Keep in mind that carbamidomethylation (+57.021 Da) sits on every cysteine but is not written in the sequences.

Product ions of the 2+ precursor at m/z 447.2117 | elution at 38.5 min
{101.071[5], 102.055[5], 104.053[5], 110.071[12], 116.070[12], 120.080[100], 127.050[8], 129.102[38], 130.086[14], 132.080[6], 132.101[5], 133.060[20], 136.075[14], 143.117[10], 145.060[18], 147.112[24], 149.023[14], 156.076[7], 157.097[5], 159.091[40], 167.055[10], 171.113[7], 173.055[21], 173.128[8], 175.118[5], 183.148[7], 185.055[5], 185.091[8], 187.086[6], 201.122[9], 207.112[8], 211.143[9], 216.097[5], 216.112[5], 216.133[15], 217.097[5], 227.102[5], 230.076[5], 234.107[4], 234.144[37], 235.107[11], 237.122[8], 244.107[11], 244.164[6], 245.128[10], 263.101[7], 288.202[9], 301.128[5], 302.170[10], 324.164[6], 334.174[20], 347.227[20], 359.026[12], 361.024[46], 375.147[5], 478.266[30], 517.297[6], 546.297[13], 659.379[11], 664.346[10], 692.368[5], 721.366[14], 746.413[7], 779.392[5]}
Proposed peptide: DGGWMLSK
Confidence in the match: 99%
Competing matches: none found
Modified residues: none; Formula: C39H60N10O12S; Theoretical neutral mass: 892.4113 Da; Backbone bonds with an ion: 6 of 7; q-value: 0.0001; Specificity: one end was not made by the enzyme
Annotation: imm W (159.091); y1-H2O (129.102); y2 (234.144); y4 (478.266); y1 (147.112); b2 (173.055); y3 (347.227); a2 (145.060); y2-H2O (216.133); y1-NH3 (130.086); y6 (721.366); y5 (664.346); y5-NH3^2 (324.164); internal GWM (375.147); b3 (230.076); internal GGW (301.128); imm M (104.053)

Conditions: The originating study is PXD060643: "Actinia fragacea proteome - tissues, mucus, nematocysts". The sample under study is from Actinia fragacea. Recorded for this sample: extract: SDT buffer protein extract, trypsin digest. Protein cleavage by trypsin. The measurements used Q Exactive HF as the mass spectrometer and HCD for fragmentation.